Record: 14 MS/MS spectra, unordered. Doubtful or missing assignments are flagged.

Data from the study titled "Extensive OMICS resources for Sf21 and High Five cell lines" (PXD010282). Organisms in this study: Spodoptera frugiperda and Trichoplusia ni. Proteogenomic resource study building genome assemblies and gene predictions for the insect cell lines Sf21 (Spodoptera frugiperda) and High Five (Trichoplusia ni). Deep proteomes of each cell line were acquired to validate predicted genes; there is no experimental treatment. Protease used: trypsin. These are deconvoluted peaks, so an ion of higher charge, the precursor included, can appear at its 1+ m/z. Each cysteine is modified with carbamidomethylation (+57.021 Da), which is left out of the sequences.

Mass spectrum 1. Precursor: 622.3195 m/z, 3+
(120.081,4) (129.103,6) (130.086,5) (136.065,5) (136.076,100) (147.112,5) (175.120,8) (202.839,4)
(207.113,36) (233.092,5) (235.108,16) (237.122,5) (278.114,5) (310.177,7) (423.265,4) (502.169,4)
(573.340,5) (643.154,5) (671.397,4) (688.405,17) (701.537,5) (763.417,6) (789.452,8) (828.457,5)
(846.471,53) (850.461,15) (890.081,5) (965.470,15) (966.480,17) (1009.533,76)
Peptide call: not identified
Precursor neutral mass: 1863.937 Da

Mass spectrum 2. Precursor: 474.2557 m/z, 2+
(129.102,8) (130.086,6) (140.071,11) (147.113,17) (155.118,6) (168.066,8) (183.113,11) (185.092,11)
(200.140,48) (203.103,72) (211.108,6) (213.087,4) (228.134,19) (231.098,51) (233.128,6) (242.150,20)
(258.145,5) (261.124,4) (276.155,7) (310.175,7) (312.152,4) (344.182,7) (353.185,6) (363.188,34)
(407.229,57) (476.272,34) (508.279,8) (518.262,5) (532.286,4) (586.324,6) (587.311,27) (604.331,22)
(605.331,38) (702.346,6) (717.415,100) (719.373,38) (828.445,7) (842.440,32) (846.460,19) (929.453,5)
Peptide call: TELQISEK - near certain
Modified residues: none
Monoisotopic mass: 946.4971 Da
Species: Trichoplusia ni
Precursor neutral mass: 946.497 Da
Identified fragments: 129.102 is y1-H2O | 130.086 is y1-NH3 | 147.113 is y1 | 203.103 is a2 | 213.087 is b2-H2O | 231.098 is b2 | 242.150 is internal LQ | 258.145 is y2-H2O | 276.155 is y2 | 344.182 is b3 | 363.188 is y3 | 476.272 is y4 | 586.324 is y5-H2O | 604.331 is y5 | 717.415 is y6 | 828.445 is y7-H2O | 846.460 is y7

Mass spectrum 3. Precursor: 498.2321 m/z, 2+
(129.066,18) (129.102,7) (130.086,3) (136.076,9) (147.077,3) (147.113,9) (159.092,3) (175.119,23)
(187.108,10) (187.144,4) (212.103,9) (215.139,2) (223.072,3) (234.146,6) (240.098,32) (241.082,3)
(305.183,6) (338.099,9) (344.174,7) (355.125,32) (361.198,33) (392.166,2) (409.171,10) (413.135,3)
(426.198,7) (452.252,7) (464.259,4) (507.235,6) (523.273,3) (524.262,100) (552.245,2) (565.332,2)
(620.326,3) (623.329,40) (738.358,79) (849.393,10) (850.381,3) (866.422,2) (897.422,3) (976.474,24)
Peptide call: EQDVYWR - near certain
Modified residues: none
Monoisotopic mass: 994.4508 Da
Precursor neutral mass: 994.450 Da
Identified fragments: 136.076 is Y immonium | 159.092 is W immonium | 175.119 is y1 | 240.098 is b2-H2O | 241.082 is b2-NH3 | 344.174 is y2-NH3 | 355.125 is b3-H2O | 361.198 is y2 | 507.235 is y3-NH3 | 524.262 is y3 | 623.329 is y4 | 738.358 is y5 | 849.393 is y6-NH3 | 866.422 is y6

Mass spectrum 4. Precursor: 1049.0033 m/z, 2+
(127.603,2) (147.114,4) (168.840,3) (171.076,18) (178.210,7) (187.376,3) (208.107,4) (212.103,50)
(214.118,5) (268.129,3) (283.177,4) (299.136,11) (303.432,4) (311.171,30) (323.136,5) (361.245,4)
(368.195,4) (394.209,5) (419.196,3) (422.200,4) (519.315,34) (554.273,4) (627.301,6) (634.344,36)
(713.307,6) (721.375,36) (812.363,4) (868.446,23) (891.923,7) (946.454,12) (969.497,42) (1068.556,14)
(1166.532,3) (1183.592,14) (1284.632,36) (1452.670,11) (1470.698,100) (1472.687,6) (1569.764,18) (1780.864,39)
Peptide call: no reliable match
Precursor neutral mass: 2095.992 Da

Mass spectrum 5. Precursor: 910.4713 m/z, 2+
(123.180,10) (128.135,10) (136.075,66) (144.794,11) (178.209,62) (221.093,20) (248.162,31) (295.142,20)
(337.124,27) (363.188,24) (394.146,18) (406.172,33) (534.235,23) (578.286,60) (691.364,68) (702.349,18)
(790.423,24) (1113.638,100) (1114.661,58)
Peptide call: none found
Precursor neutral mass: 1818.928 Da

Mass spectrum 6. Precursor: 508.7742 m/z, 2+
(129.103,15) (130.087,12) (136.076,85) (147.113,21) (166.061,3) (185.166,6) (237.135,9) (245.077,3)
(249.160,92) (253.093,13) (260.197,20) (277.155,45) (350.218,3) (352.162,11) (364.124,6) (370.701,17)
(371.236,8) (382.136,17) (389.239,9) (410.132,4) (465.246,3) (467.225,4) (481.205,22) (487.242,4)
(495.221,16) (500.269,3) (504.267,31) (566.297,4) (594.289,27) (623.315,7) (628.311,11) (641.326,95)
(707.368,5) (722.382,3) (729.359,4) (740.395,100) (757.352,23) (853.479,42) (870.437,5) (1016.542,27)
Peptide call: unassigned
Precursor neutral mass: 1015.534 Da

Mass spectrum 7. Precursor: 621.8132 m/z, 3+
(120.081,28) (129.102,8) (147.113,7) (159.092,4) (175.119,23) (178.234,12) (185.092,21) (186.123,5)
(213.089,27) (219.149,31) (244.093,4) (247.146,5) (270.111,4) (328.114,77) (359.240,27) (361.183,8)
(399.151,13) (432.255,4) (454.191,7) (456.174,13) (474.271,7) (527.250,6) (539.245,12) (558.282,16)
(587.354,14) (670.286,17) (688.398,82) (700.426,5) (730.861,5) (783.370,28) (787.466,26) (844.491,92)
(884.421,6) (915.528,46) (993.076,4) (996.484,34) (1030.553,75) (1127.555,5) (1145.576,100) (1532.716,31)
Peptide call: no peptide assigned
Precursor neutral mass: 1862.418 Da

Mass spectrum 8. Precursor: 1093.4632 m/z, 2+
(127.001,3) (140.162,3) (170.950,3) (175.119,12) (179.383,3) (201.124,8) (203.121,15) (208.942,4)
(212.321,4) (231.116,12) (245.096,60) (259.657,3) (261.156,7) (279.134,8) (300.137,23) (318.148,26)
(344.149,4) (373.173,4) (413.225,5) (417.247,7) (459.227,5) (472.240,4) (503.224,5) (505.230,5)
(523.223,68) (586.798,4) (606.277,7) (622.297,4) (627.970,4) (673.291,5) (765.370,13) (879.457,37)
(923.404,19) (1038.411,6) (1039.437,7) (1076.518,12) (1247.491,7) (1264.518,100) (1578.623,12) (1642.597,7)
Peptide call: unknown
Precursor neutral mass: 2184.912 Da

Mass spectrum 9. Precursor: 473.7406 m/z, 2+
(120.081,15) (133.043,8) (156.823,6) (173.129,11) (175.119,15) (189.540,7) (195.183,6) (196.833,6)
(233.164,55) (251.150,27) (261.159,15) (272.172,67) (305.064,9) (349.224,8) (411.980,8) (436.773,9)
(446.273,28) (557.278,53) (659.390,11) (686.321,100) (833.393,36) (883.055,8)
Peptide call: LFEGSTHR - very likely
Modified residues: none
Monoisotopic mass: 945.4668 Da
Precursor neutral mass: 945.467 Da
Identified fragments: 120.081 is F immonium | 175.119 is y1 | 233.164 is a2 | 261.159 is b2 | 557.278 is y5 | 686.321 is y6 | 833.393 is y7

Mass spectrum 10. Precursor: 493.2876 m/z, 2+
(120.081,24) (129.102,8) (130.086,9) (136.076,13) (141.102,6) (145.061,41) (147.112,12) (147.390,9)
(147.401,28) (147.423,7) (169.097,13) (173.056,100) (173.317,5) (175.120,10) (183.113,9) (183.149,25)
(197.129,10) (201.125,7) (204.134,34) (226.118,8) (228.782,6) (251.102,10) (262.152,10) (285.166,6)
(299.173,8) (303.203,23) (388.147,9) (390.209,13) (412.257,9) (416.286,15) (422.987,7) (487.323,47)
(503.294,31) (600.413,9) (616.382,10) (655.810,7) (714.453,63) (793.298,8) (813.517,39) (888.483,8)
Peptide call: unknown
Precursor neutral mass: 984.561 Da

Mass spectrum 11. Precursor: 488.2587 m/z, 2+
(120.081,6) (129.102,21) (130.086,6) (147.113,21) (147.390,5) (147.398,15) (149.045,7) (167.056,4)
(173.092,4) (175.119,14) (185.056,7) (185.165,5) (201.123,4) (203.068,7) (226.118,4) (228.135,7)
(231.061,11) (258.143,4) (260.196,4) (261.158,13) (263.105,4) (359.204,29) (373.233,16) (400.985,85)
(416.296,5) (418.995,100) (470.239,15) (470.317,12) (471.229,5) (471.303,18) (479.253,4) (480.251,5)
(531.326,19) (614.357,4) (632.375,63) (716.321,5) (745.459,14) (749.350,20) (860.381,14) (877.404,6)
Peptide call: DDLTDRLK - near certain
Modified residues: none
Monoisotopic mass: 974.5033 Da
Precursor neutral mass: 974.503 Da
Identified fragments: 129.102 is y1-H2O | 130.086 is y1-NH3 | 147.113 is y1 | 203.068 is a2 | 231.061 is b2 | 260.196 is y2 | 373.233 is y6^2 | 416.296 is y3 | 479.253 is prec-H2O^2 | 531.326 is y4 | 614.357 is y5-H2O | 632.375 is y5 | 716.321 is b6 | 745.459 is y6

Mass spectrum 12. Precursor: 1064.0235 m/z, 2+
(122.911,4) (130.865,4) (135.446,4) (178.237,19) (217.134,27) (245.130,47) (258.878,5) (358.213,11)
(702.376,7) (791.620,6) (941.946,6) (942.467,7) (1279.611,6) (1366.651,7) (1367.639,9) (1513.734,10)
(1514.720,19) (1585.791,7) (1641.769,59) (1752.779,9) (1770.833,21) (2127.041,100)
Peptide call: no confident match
Precursor neutral mass: 2126.032 Da

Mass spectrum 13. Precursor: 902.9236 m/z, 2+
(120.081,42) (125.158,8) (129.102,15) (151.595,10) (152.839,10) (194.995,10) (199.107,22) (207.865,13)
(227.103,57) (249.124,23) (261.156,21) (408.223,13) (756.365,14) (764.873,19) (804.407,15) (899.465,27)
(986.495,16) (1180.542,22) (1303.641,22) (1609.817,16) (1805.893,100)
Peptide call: FEPESTQSGVSTFFNK - very likely
Modified residues: none
Monoisotopic mass: 1803.8315 Da
Species: Trichoplusia ni
Precursor neutral mass: 1803.833 Da
Identified fragments: 120.081 is F immonium | 129.102 is y1-H2O | 249.124 is a2 | 261.156 is y2 | 408.223 is y3 | 756.365 is y14-NH3^2 | 764.873 is y14^2 | 899.465 is y8 | 986.495 is y9

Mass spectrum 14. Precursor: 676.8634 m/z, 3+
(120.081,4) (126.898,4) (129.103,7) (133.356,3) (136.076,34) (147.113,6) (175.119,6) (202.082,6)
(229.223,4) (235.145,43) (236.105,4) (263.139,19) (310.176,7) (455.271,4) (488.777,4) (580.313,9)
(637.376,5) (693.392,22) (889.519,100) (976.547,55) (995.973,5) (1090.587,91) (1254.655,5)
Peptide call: no reliable match
Precursor neutral mass: 2027.568 Da